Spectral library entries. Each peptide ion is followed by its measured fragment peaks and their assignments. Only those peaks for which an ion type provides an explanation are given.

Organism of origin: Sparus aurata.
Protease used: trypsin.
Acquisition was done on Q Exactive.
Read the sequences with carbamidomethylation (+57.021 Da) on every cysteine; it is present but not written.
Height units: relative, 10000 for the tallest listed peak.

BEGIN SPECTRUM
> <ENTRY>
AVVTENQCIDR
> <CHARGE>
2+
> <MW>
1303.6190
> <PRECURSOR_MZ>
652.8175
m/z	intensidade	atribuição
101.071	2294	imm(Q)
102.055	1527	imm(E)
143.117	9458	a2
171.112	9990	b2
173.127	1484	int(VT-28)
175.118	3994	y1
183.111	1091	int(VT-18)
201.122	2563	int(VT)
203.101	670	int(TE-28)
231.096	1021	int(TE)
270.179	1490	b3
290.144	1227	y2
403.228	796	y3
518.226	623	y8^2+
563.257	1954	y4
691.314	1627	y5
805.357	5249	y6
916.387	554	y7-18
917.373	532	y7-17
934.398	3938	y7
1017.432	505	y8-18
1018.419	681	y8-17
1035.446	10000	y8
1134.515	4111	y9
END SPECTRUM
Match probability: 99%